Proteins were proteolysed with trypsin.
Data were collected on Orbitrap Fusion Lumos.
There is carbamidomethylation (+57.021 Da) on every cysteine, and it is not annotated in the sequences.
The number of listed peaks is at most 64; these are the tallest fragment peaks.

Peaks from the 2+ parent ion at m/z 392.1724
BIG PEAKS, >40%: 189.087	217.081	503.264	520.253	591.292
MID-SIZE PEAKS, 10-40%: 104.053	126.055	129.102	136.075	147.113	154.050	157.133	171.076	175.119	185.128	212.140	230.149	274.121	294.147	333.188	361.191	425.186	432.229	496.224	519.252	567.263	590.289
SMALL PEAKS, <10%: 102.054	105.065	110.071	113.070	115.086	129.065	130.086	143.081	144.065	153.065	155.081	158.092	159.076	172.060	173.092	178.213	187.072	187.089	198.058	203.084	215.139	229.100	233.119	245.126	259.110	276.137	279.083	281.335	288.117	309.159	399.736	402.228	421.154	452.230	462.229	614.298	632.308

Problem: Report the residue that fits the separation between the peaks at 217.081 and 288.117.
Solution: With a residue mass of 71.037, alanine (A) matches the gap of 71.036.

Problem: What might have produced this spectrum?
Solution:
- SEAAMM(+15.99)K (confidence 98%)

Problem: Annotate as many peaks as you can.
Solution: 102.054 -> imm(E), 104.053 -> imm(M), 129.102 -> y(1)-H2O, 130.086 -> y(1)-NH3, 147.113 -> y(1), 189.087 -> a(2), 217.081 -> b(2), 230.149 -> y(2)-CH4SO, 274.121 -> int. AAM, 276.137 -> y(2)-H2O, 288.117 -> b(3), 294.147 -> y(2), 361.191 -> y(3)-CH4SO, 421.154 -> int. AAMM(+15.99), 425.186 -> y(3), 432.229 -> y(4)-CH4SO, 496.224 -> y(4), 503.264 -> y(5)-CH4SO, 567.263 -> y(5), 632.308 -> y(6)-CH4SO

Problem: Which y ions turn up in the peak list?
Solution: y1, y2, y3, y4 and y5.

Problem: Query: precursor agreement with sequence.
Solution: With a calculated m/z of 392.1724, the error comes to 0.0 ppm.

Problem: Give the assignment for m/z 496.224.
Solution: m/z 496.224 = y(4); the last 4 residues (AMMK), charge 1+.

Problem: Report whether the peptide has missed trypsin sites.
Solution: None were missed.